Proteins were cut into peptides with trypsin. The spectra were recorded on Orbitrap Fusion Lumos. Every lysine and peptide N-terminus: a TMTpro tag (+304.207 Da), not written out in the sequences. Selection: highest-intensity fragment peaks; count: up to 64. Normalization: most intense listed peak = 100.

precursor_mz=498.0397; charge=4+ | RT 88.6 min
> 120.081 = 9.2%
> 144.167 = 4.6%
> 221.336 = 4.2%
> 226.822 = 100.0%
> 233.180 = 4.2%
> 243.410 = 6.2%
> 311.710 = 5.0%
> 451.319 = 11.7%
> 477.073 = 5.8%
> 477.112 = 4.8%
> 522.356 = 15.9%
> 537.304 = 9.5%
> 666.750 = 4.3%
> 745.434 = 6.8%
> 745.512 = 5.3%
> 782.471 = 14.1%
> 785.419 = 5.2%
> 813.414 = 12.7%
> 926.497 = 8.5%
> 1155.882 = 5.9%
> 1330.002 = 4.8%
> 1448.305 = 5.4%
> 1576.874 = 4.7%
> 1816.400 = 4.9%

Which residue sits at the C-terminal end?
It is lysine (K).

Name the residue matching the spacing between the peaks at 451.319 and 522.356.
It works out to 71.037, which fits alanine (A) (residue mass 71.037).

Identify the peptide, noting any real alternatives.
1) MTFELPALPYAK	firm, 99%

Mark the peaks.
451.319	y1
522.356	y2
782.471	y4
537.304	b2
813.414	b4
926.497	b5
785.419	a4
120.081	immonium F